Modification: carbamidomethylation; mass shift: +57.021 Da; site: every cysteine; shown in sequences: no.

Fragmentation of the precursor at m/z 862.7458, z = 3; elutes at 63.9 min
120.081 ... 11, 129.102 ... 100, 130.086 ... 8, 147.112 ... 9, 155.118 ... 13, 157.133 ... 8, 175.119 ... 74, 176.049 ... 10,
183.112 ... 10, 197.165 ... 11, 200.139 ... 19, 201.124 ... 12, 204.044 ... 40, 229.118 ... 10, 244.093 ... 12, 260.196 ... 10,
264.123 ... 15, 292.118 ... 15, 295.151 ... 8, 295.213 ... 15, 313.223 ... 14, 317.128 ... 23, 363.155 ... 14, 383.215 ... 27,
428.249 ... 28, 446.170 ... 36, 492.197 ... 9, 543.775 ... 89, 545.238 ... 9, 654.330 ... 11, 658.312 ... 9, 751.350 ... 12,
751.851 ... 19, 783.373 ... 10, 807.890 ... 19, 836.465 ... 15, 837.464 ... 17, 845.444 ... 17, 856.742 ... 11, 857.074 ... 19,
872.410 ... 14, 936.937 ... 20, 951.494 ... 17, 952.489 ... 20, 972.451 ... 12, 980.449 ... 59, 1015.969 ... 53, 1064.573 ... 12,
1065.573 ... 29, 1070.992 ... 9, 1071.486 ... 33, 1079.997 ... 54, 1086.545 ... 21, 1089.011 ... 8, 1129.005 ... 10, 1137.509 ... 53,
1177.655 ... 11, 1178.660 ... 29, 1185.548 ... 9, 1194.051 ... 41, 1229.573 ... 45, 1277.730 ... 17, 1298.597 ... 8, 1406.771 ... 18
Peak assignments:
| m/z | ion |
|---|---|
| 175.119 | y1 +R |
| 383.215 | y3 +AH |
| 654.330 | y6 +AAE |
| 783.373 | y7 +E |
| 1086.545 | y9 +FR |
| 543.775 | y9 2+ |
| 658.312 | y11 2+ +ND |
| 751.350 | y12 2+ +W |
| 807.890 | y13 2+ +I |
| 872.410 | y14 2+ +E |
| 936.937 | y15 2+ +E |
| 980.449 | y16 2+ +S |
| 1015.969 | y17 2+ +A |
| 1079.997 | y18 2+ +Q |
| 1137.509 | y19 2+ +D |
| 1194.051 | y20 2+ +L |
| 1229.573 | y21 2+ +A |
| 200.139 | b2 +KA |
| 313.223 | b3 +L |
| 428.249 | b4 +D |
| 295.151 | y2-NH3 |
| 1298.597 | y11-NH3 |
| 1070.992 | y18-H2O 2+ |
| 1071.486 | y18-NH3 2+ |
| 1129.005 | y19-NH3 2+ |
| 1185.548 | y20-NH3 2+ |
| 183.112 | b2-NH3 |
| 295.213 | b3-H2O |
| 856.742 | precursor-H2O 3+ |
| 857.074 | precursor-NH3 3+ |
| 201.124 | int LD-CO |
| 229.118 | int LD |
| 244.093 | int DQ |
| 120.081 | Imm-F |
| 751.851 | y12 2+ M+1 |
Candidate sequences:
  KALDQASEEIWNDFREAAEAHR, probability 0.99
Modifications: none
Formula: C111H168N34O38
Precursor mass error: -4.0 ppm
Bond coverage: 16 of 21
Order not fixed by the main ion series: N12-D13, F14-R15, A17-E19, A20-H21

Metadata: The analysed material came from Homo sapiens. The sample: clinical group: histologically normal; time: fetal; material: ovary; extract: basic reversed-phase peptide fractionation; method: basic reversed-phase fractionation, LTQ Orbitrap Elite; fraction: 12. Protease: trypsin. Fragmentation used: HCD.